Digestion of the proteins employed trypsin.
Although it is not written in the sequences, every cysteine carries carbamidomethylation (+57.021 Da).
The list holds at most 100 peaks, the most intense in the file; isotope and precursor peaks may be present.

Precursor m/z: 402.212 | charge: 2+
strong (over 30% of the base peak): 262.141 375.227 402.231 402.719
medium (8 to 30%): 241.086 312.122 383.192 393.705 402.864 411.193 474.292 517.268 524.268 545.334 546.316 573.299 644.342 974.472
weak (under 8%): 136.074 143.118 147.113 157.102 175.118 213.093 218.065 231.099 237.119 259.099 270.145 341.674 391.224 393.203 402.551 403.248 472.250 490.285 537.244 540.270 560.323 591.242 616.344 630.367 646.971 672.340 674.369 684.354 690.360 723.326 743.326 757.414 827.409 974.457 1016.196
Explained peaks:
147.113	y1
262.141	y2
375.227	y3
474.292	y4
545.334	y5
674.369	y6
241.086	b2-H2O
312.122	b3-H2O
411.193	b4-H2O
524.268	b5-H2O
231.099	a2
393.203	precursor-H2O++
393.705	precursor-NH3++
Peptide: EEAVIDK
Estimated probability: 0.98
Next best: none
PTMs: none
Formula: C34H58N8O14
Explained intensity: 40%
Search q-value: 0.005
Neutral mass: 802.409 Da
Stretches of unproven order: none